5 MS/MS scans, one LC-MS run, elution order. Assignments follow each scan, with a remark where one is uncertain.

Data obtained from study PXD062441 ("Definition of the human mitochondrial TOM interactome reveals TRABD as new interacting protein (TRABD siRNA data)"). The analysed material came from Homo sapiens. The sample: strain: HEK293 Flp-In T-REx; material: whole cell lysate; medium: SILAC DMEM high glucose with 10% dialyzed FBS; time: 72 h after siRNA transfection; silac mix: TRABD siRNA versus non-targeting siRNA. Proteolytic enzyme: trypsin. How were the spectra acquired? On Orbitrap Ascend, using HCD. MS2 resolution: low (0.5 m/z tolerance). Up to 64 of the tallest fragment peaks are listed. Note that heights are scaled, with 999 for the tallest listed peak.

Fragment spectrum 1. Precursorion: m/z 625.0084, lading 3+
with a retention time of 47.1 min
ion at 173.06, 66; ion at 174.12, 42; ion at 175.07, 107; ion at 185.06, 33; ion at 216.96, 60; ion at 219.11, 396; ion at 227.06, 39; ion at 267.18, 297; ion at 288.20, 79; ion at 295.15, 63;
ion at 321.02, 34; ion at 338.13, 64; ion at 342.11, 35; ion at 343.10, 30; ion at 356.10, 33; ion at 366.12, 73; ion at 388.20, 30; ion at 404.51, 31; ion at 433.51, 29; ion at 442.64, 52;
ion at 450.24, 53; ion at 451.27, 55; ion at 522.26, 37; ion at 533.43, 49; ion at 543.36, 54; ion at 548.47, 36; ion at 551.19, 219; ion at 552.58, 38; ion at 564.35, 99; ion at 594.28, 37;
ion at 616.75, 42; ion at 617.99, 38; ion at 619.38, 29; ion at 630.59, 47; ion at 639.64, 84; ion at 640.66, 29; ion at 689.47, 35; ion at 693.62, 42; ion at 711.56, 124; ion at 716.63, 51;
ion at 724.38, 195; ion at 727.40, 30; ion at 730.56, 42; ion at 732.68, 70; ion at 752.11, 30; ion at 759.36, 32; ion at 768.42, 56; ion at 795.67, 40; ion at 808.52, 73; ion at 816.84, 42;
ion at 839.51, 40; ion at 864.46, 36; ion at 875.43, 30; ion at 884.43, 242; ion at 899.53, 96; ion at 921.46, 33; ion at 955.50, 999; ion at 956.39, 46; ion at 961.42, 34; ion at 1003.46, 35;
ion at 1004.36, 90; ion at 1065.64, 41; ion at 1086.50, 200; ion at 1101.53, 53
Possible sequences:
#1 GLSLVDK(+8.01)ENTPPALSGTR(+10.01), 30%
#2 none of these, 70%
Peak labels:
ion at 173.06, 66 [?]; ion at 174.12, 42 [?]; ion at 175.07, 107 [?]; ion at 185.06, 33 [y1]; ion at 216.96, 60 [?]; ion at 219.11, 396 [?]; ion at 227.06, 39 [?]; ion at 267.18, 297 [?]; ion at 288.20, 79 [?]; ion at 295.15, 63 [?];
ion at 321.02, 34 [?]; ion at 338.13, 64 [?]; ion at 342.11, 35 [?]; ion at 343.10, 30 [?]; ion at 356.10, 33 [?]; ion at 366.12, 73 [?]; ion at 388.20, 30 [?]; ion at 404.51, 31 [?]; ion at 433.51, 29 [?]; ion at 442.64, 52 [?];
ion at 450.24, 53 [?]; ion at 451.27, 55 [?]; ion at 522.26, 37 [?]; ion at 533.43, 49 [?]; ion at 543.36, 54 [y5]; ion at 548.47, 36 [?]; ion at 551.19, 219 [?]; ion at 552.58, 38 [?]; ion at 564.35, 99 [?]; ion at 594.28, 37 [?];
ion at 616.75, 42 [?]; ion at 617.99, 38 [?]; ion at 619.38, 29 [?]; ion at 630.59, 47 [b12^2]; ion at 639.64, 84 [?]; ion at 640.66, 29 [?]; ion at 689.47, 35 [?]; ion at 693.62, 42 [?]; ion at 711.56, 124 [y7]; ion at 716.63, 51 [?];
ion at 724.38, 195 [?]; ion at 727.40, 30 [?]; ion at 730.56, 42 [?]; ion at 732.68, 70 [?]; ion at 752.11, 30 [y14^2]; ion at 759.36, 32 [?]; ion at 768.42, 56 [?]; ion at 795.67, 40 [?]; ion at 808.52, 73 [?]; ion at 816.84, 42 [?];
ion at 839.51, 40 [?]; ion at 864.46, 36 [?]; ion at 875.43, 30 [?]; ion at 884.43, 242 [?]; ion at 899.53, 96 [y17-18^2]; ion at 921.46, 33 [?]; ion at 955.50, 999 [?]; ion at 956.39, 46 [?]; ion at 961.42, 34 [?]; ion at 1003.46, 35 [?];
ion at 1004.36, 90 [?]; ion at 1065.64, 41 [b10]; ion at 1086.50, 200 [?]; ion at 1101.53, 53 [?]

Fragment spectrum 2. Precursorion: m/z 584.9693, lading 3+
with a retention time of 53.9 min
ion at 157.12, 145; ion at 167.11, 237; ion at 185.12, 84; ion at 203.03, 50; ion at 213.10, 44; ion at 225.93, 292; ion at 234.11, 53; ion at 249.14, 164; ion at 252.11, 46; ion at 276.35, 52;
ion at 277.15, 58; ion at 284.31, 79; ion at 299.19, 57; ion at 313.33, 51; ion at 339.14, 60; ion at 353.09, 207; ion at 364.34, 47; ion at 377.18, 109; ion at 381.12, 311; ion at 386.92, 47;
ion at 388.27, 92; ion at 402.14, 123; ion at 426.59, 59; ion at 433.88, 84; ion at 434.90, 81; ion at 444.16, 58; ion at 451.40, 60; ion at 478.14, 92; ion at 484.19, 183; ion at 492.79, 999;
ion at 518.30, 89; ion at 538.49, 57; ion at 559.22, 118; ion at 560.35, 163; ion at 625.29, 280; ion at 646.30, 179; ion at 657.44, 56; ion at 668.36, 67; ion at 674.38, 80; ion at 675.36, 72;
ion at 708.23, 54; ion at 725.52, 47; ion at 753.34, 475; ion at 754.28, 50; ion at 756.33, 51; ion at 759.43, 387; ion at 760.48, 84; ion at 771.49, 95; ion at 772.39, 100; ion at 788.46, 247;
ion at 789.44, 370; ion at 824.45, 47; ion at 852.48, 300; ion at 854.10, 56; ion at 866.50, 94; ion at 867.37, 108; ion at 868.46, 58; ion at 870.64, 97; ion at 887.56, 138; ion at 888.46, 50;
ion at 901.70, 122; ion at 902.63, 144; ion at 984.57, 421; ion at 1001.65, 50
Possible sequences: not identified

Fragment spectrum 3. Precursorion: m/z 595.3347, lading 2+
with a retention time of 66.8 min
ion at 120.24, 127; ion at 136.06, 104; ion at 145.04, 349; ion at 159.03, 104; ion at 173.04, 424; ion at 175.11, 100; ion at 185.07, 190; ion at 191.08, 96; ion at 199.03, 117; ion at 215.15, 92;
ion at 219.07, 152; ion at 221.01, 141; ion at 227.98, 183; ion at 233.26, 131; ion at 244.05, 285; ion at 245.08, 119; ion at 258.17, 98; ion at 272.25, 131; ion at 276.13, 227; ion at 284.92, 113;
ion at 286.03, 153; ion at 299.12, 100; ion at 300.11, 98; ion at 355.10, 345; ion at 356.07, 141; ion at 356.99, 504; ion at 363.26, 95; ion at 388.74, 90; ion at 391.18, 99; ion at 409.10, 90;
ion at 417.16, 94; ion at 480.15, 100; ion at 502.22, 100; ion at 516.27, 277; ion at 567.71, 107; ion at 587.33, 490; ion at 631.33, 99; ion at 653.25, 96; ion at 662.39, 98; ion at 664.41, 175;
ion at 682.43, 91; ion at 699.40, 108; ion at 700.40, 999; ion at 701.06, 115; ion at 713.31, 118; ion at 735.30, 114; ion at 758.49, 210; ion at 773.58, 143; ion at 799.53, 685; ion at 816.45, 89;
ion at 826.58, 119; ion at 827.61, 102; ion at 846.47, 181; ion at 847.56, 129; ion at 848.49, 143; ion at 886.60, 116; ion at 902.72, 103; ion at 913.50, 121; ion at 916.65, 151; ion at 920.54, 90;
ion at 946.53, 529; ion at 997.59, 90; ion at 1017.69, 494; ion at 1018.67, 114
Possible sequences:
#1 TAAFVLAMLSR(+10.01), 99%
Molecular formula: C47[13C]6H90N10[15N]4O14S
Precursor error: -1.3 ppm
Peak labels:
ion at 120.24, 127 [?]; ion at 136.06, 104 [?]; ion at 145.04, 349 [a2]; ion at 159.03, 104 [?]; ion at 173.04, 424 [b2]; ion at 175.11, 100 [?]; ion at 185.07, 190 [y1]; ion at 191.08, 96 [?]; ion at 199.03, 117 [?]; ion at 215.15, 92 [?];
ion at 219.07, 152 [?]; ion at 221.01, 141 [?]; ion at 227.98, 183 [?]; ion at 233.26, 131 [?]; ion at 244.05, 285 [b3]; ion at 245.08, 119 [?]; ion at 258.17, 98 [?]; ion at 272.25, 131 [y2]; ion at 276.13, 227 [?]; ion at 284.92, 113 [?];
ion at 286.03, 153 [?]; ion at 299.12, 100 [?]; ion at 300.11, 98 [?]; ion at 355.10, 345 [?]; ion at 356.07, 141 [?]; ion at 356.99, 504 [?]; ion at 363.26, 95 [a4]; ion at 388.74, 90 [?]; ion at 391.18, 99 [b4]; ion at 409.10, 90 [?];
ion at 417.16, 94 [?]; ion at 480.15, 100 [?]; ion at 502.22, 100 [?]; ion at 516.27, 277 [y4]; ion at 567.71, 107 [?]; ion at 587.33, 490 [y5]; ion at 631.33, 99 [?]; ion at 653.25, 96 [?]; ion at 662.39, 98 [?]; ion at 664.41, 175 [?];
ion at 682.43, 91 [y6-18]; ion at 699.40, 108 [?]; ion at 700.40, 999 [y6]; ion at 701.06, 115 [?]; ion at 713.31, 118 [?]; ion at 735.30, 114 [?]; ion at 758.49, 210 [?]; ion at 773.58, 143 [?]; ion at 799.53, 685 [y7]; ion at 816.45, 89 [?];
ion at 826.58, 119 [?]; ion at 827.61, 102 [?]; ion at 846.47, 181 [?]; ion at 847.56, 129 [?]; ion at 848.49, 143 [?]; ion at 886.60, 116 [?]; ion at 902.72, 103 [?]; ion at 913.50, 121 [?]; ion at 916.65, 151 [?]; ion at 920.54, 90 [?];
ion at 946.53, 529 [y8]; ion at 997.59, 90 [?]; ion at 1017.69, 494 [y9]; ion at 1018.67, 114 [y9 M+1]

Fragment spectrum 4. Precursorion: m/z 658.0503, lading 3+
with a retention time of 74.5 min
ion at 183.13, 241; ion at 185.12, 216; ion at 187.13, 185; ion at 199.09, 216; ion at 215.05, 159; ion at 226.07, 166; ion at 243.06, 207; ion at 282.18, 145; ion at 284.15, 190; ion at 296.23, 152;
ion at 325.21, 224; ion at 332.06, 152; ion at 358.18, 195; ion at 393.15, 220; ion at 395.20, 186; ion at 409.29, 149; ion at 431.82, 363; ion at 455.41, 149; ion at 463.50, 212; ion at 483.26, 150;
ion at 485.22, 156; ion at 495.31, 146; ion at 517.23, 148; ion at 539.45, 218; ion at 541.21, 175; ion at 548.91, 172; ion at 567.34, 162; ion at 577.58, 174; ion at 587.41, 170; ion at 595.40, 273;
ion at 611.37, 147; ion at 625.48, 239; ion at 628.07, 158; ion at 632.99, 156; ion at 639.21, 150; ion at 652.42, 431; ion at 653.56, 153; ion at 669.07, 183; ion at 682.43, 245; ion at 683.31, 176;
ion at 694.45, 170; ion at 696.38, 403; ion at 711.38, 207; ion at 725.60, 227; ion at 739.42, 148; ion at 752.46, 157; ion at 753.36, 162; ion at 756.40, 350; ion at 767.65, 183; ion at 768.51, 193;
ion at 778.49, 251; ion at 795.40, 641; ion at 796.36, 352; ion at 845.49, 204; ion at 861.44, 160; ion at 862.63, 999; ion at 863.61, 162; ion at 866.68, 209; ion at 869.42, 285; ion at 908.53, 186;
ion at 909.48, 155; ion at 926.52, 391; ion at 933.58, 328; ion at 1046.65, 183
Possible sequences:
#1 INQDPQVMLAPLISIALK(+8.01), 90%
Molecular formula: C83[13C]6H154N20[15N]2O25S
Precursor error: -1.4 ppm
Protein: Phosphoglucomutase-1 (PGM1, P36871)
Position in protein: 528-545
Taxon: Homo sapiens
Peak labels:
ion at 183.13, 241 [?]; ion at 185.12, 216 [?]; ion at 187.13, 185 [?]; ion at 199.09, 216 [?]; ion at 215.05, 159 [?]; ion at 226.07, 166 [?]; ion at 243.06, 207 [?]; ion at 282.18, 145 [?]; ion at 284.15, 190 [?]; ion at 296.23, 152 [?];
ion at 325.21, 224 [?]; ion at 332.06, 152 [?]; ion at 358.18, 195 [?]; ion at 393.15, 220 [?]; ion at 395.20, 186 [?]; ion at 409.29, 149 [?]; ion at 431.82, 363 [y8^2]; ion at 455.41, 149 [?]; ion at 463.50, 212 [?]; ion at 483.26, 150 [?];
ion at 485.22, 156 [?]; ion at 495.31, 146 [?]; ion at 517.23, 148 [?]; ion at 539.45, 218 [y5]; ion at 541.21, 175 [?]; ion at 548.91, 172 [?]; ion at 567.34, 162 [?]; ion at 577.58, 174 [?]; ion at 587.41, 170 [?]; ion at 595.40, 273 [?];
ion at 611.37, 147 [?]; ion at 625.48, 239 [?]; ion at 628.07, 158 [?]; ion at 632.99, 156 [?]; ion at 639.21, 150 [y12^2]; ion at 652.42, 431 [?]; ion at 653.56, 153 [?]; ion at 669.07, 183 [?]; ion at 682.43, 245 [?]; ion at 683.31, 176 [?];
ion at 694.45, 170 [?]; ion at 696.38, 403 [b6]; ion at 711.38, 207 [?]; ion at 725.60, 227 [?]; ion at 739.42, 148 [?]; ion at 752.46, 157 [?]; ion at 753.36, 162 [?]; ion at 756.40, 350 [?]; ion at 767.65, 183 [?]; ion at 768.51, 193 [?];
ion at 778.49, 251 [?]; ion at 795.40, 641 [b7]; ion at 796.36, 352 [b7 M+1]; ion at 845.49, 204 [?]; ion at 861.44, 160 [?]; ion at 862.63, 999 [y8]; ion at 863.61, 162 [y8 M+1]; ion at 866.68, 209 [?]; ion at 869.42, 285 [?]; ion at 908.53, 186 [?];
ion at 909.48, 155 [?]; ion at 926.52, 391 [b8]; ion at 933.58, 328 [y9]; ion at 1046.65, 183 [y10]

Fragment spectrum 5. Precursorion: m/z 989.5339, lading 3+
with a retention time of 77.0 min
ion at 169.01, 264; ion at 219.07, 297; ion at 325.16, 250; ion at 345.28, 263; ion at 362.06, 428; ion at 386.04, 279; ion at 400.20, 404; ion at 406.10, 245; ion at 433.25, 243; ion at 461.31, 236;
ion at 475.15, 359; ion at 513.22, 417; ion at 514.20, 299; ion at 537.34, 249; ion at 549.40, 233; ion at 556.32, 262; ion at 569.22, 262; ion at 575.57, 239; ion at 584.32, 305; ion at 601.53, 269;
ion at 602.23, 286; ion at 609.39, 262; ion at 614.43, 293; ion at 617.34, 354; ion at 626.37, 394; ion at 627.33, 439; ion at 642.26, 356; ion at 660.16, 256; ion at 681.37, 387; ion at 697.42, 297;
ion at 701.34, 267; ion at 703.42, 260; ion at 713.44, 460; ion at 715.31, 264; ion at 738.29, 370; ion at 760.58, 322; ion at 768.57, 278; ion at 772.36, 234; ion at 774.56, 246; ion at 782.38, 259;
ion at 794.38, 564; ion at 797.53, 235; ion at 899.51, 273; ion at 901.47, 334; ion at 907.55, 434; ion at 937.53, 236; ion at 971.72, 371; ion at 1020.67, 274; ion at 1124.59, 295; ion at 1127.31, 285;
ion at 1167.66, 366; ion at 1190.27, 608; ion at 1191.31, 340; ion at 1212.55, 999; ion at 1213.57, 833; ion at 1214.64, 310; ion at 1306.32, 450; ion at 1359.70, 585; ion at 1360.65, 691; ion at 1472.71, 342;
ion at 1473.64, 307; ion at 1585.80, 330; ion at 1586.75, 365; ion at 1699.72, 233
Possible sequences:
#1 AATAARPPAPPPAPQ(+0.98)PPSPTPSPPRPTLAR via the M+1 peak, 20%
#2 AATAARPPAPPPAPQPPSPTPSPPRPTLAR via the M+2 peak, 5%
#3 none of these, 75%
A deamidated peptide is hard to tell from a heavier isotope of the unmodified one.
Peak labels (top candidate):
ion at 169.01, 264 [?]; ion at 219.07, 297 [?]; ion at 325.16, 250 [?]; ion at 345.28, 263 [?]; ion at 362.06, 428 [?]; ion at 386.04, 279 [b5]; ion at 400.20, 404 [?]; ion at 406.10, 245 [y7^2]; ion at 433.25, 243 [?]; ion at 461.31, 236 [?];
ion at 475.15, 359 [?]; ion at 513.22, 417 [?]; ion at 514.20, 299 [?]; ion at 537.34, 249 [?]; ion at 549.40, 233 [?]; ion at 556.32, 262 [?]; ion at 569.22, 262 [?]; ion at 575.57, 239 [?]; ion at 584.32, 305 [?]; ion at 601.53, 269 [?];
ion at 602.23, 286 [?]; ion at 609.39, 262 [?]; ion at 614.43, 293 [?]; ion at 617.34, 354 [?]; ion at 626.37, 394 [?]; ion at 627.33, 439 [?]; ion at 642.26, 356 [?]; ion at 660.16, 256 [?]; ion at 681.37, 387 [?]; ion at 697.42, 297 [?];
ion at 701.34, 267 [?]; ion at 703.42, 260 [?]; ion at 713.44, 460 [y6]; ion at 715.31, 264 [?]; ion at 738.29, 370 [?]; ion at 760.58, 322 [?]; ion at 768.57, 278 [?]; ion at 772.36, 234 [?]; ion at 774.56, 246 [?]; ion at 782.38, 259 [?];
ion at 794.38, 564 [?]; ion at 797.53, 235 [?]; ion at 899.51, 273 [?]; ion at 901.47, 334 [?]; ion at 907.55, 434 [y8]; ion at 937.53, 236 [?]; ion at 971.72, 371 [?]; ion at 1020.67, 274 [?]; ion at 1124.59, 295 [?]; ion at 1127.31, 285 [b24^2];
ion at 1167.66, 366 [?]; ion at 1190.27, 608 [?]; ion at 1191.31, 340 [?]; ion at 1212.55, 999 [y24^2]; ion at 1213.57, 833 [?]; ion at 1214.64, 310 [?]; ion at 1306.32, 450 [?]; ion at 1359.70, 585 [?]; ion at 1360.65, 691 [b28^2]; ion at 1472.71, 342 [?];
ion at 1473.64, 307 [?]; ion at 1585.80, 330 [?]; ion at 1586.75, 365 [?]; ion at 1699.72, 233 [y16]